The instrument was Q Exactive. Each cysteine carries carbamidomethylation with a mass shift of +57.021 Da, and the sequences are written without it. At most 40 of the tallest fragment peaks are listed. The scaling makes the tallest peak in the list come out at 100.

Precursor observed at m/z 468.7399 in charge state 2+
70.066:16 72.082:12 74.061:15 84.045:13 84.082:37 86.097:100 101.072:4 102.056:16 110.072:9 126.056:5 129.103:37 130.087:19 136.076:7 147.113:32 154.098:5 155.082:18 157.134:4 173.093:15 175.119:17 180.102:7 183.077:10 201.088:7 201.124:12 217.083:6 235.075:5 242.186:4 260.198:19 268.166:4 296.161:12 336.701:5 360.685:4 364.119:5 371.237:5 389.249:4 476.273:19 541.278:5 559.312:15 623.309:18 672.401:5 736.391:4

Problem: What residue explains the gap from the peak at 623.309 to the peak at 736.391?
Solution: Taking the difference yields 113.082, in agreement with leucine or isoleucine (L/I), residue mass 113.084.

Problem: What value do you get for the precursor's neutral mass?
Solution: The m/z less the proton mass (1.00728), all multiplied by 2, is 935.465 Da.

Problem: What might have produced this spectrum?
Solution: EALM[Oxidation]SELK
Assignment confidence: near certain, 99%

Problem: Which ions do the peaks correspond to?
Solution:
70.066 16 unassigned
72.082 12 unassigned
74.061 15 unassigned
84.045 13 imm. E-H2O
84.082 37 imm. K-NH3
86.097 100 imm. L/I
101.072 4 unassigned
102.056 16 a1
110.072 9 unassigned
126.056 5 unassigned
129.103 37 y1-H2O
130.087 19 y1-NH3
136.076 7 unassigned
147.113 32 y1
154.098 5 unassigned
155.082 18 unassigned
157.134 4 unassigned
173.093 15 a2
175.119 17 unassigned
180.102 7 unassigned
183.077 10 b2-H2O
201.088 7 b2
201.124 12 unassigned
217.083 6 int(SE)
235.075 5 int(M[Oxidation]S)
242.186 4 y2-H2O
260.198 19 y2
268.166 4 unassigned
296.161 12 b3-H2O
336.701 5 unassigned
360.685 4 unassigned
364.119 5 int(M[Oxidation]SE)
371.237 5 unassigned
389.249 4 unassigned
476.273 19 y4
541.278 5 unassigned
559.312 15 y5-CH4SO
623.309 18 y5
672.401 5 y6-CH4SO
736.391 4 y6

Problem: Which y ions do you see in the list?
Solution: y1, y2, y4, y5 and y6.

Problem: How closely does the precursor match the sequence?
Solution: The m/z calculates to 468.7390, so the error is +2.0 ppm.

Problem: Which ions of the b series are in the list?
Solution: b2.

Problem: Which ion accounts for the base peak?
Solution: m/z 86.097 is labelled imm. L/I, which refers to the immonium ion of leucine or isoleucine.